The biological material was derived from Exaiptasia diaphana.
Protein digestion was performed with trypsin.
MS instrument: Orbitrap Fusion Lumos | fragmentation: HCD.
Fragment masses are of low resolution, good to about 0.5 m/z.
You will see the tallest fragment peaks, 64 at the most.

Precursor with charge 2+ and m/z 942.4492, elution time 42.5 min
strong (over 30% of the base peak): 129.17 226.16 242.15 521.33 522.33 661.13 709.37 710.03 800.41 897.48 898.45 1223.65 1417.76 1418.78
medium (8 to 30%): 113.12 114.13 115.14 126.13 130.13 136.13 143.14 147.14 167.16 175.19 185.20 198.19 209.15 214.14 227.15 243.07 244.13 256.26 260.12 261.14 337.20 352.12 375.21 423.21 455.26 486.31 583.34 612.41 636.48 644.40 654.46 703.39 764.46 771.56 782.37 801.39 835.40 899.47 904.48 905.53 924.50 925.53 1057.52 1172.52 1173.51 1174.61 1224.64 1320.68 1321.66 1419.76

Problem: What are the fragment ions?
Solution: 147.14 is y1 +K, 261.14 is y2 +N, 521.33 is y4 +PY, 636.48 is y5 +D, 764.46 is y6 +Q, 835.40 is y7 +A, 1223.65 is y10 +PYQ, 612.41 is y10 2+, 1320.68 is y11 +P, 661.13 is y11 2+, 1417.76 is y12 +P, 709.37 is y12 2+, 114.13 is b1 +[Acetyl]-A, 242.15 is b2 +Q, 129.17 is y1-H2O, 244.13 is y2-NH3, 644.40 is b6-NH3, 904.48 is b8-NH3, 214.14 is a2, 136.13 is Y immonium, 522.33 is y4 M+1, 1224.64 is y10 M+1, 1321.66 is y11 M+1, 1418.78 is y12 M+1

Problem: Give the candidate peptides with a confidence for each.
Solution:
1) [Acetyl]-AQPQPPPYQAQDPYNK (very high)

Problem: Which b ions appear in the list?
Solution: b1 and b2.

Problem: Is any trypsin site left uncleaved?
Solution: No.

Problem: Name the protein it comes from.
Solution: LITAF domain-containing protein (A0A913WXT8), residues 2 to 17.

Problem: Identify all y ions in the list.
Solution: y1, y2, y4, y5, y6, y7, y10, y11 and y12.